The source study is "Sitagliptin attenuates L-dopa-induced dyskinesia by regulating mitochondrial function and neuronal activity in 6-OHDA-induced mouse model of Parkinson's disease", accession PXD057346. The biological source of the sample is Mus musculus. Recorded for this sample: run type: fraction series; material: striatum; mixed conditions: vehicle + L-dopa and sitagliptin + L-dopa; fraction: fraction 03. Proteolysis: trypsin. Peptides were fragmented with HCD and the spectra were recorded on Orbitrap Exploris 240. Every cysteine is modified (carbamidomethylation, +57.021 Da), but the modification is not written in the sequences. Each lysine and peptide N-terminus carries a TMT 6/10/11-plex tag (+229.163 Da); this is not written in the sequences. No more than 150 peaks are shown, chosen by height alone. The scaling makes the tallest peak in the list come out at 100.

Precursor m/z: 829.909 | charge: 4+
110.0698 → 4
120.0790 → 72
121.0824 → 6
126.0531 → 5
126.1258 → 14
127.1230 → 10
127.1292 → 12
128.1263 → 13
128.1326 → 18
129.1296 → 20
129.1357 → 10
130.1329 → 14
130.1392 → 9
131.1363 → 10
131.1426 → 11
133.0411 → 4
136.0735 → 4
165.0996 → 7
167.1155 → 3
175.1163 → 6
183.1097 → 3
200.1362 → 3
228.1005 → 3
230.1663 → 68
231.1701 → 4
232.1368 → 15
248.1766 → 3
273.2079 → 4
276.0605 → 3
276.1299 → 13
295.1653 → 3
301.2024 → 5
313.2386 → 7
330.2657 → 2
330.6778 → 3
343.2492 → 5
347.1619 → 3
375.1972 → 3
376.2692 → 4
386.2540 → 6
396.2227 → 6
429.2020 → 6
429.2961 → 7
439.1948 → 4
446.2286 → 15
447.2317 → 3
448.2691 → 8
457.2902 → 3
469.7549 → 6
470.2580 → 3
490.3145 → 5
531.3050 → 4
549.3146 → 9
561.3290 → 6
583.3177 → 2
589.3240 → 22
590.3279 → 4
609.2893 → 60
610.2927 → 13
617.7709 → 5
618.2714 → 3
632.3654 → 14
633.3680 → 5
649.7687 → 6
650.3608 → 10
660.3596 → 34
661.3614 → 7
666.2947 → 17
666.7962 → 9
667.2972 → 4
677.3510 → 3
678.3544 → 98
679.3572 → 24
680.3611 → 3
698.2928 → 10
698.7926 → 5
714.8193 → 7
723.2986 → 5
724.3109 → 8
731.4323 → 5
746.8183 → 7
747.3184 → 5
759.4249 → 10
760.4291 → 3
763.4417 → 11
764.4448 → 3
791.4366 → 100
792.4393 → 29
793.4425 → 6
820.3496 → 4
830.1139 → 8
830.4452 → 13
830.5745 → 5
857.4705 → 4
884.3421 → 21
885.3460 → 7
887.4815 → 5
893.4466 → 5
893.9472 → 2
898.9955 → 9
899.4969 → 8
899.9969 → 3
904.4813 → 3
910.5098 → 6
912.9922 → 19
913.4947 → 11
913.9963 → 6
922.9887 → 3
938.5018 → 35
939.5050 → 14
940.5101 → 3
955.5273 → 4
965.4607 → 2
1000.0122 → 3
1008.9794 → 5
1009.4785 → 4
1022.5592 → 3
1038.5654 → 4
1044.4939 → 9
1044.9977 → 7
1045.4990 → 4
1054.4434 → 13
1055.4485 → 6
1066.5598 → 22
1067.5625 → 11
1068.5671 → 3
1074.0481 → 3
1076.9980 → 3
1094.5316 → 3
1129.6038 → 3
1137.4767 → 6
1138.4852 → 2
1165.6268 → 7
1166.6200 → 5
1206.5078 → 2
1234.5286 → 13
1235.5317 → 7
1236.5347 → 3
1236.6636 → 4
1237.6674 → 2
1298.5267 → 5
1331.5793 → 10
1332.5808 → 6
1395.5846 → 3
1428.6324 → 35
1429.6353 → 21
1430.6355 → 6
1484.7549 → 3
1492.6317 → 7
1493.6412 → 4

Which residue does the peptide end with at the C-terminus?
That is arginine (R).

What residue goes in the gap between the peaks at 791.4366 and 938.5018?
Spacing 147.0652 -> phenylalanine (F), residue mass 147.0684.

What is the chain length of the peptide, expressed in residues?
The peptide has 25 residues.

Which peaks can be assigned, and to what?
- 120.0790: Imm-F
- 121.0824: Imm-F M+1
- 126.1258: tag reporter
- 127.1230: tag reporter
- 127.1292: tag reporter
- 128.1263: tag reporter
- 128.1326: tag reporter
- 129.1296: tag reporter
- 129.1357: tag reporter
- 130.1329: tag reporter
- 130.1392: tag reporter
- 131.1363: tag reporter
- 131.1426: tag reporter
- 133.0411: Imm-C(cam)
- 136.0735: Imm-Y
- 175.1163: y1
- 230.1663: whole tag
- 231.1701: whole tag M+1
- 273.2079: a1
- 276.0605: int. CD
- 276.1299: int. FQ
- 301.2024: b1
- 375.1972: int. FQV
- 429.2020: y4-NH3
- 429.2961: int. AK
- 439.1948: int. PPPM(+15.99)
- 446.2286: y4
- 447.2317: y4 M+1
- 448.2691: b2
- 531.3050: b3-H2O
- 549.3146: b3
- 589.3240: int. CAK
- 590.3279: int. CAK M+1
- 609.2893: y5
- 610.2927: y5 M+1
- 617.7709: y11-CH4SO 2+
- 618.2714: y11-CH4SO 2+ M+1
- 649.7687: y11 2+
- 650.3608: a4
- 660.3596: int. ACAK
- 661.3614: int. ACAK M+1
- 666.2947: y12-CH4SO 2+
- 666.7962: y12-CH4SO 2+ M+1
- 667.2972: y12-CH4SO 2+ M+2
- 678.3544: b4
- 679.3572: b4 M+1
- 680.3611: b4 M+2
- 698.2928: y12 2+
- 698.7926: y12 2+ M+1
- 714.8193: y13-CH4SO 2+
- 724.3109: y6
- 746.8183: y13 2+
- 747.3184: y13 2+ M+1
- 763.4417: a5
- 764.4448: a5 M+1
- 791.4366: b5
- 792.4393: b5 M+1
- 793.4425: b5 M+2
- 884.3421: y7
- 885.3460: y7 M+1
- 904.4813: b12-NH3 2+
- 910.5098: a6
- 912.9922: b12 2+
- 913.4947: b12 2+ M+1
- 913.9963: b12 2+ M+2
- 938.5018: b6
- 939.5050: b6 M+1
- 940.5101: b6 M+2
- 1038.5654: a7
- 1054.4434: y9
- 1055.4485: y9 M+1
- 1066.5598: b7
- 1067.5625: b7 M+1
- 1068.5671: b7 M+2
- 1137.4767: y10-CH4SO
- 1138.4852: y10-CH4SO M+1
- 1165.6268: b8
- 1166.6200: b8 M+1
- 1234.5286: y11-CH4SO
- 1235.5317: y11-CH4SO M+1
- 1236.5347: y11-CH4SO M+2
- 1236.6636: b9
- 1237.6674: b9 M+1
- 1298.5267: y11
- 1331.5793: y12-CH4SO
- 1332.5808: y12-CH4SO M+1
- 1395.5846: y12
- 1428.6324: y13-CH4SO
- 1429.6353: y13-CH4SO M+1
- 1430.6355: y13-CH4SO M+2
- 1492.6317: y13
- 1493.6412: y13 M+1

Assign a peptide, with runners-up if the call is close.
AFTELFQVACAKPPPM(+15.99)GLCDYPSSR (confidence 99%)

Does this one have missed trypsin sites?
No missed sites.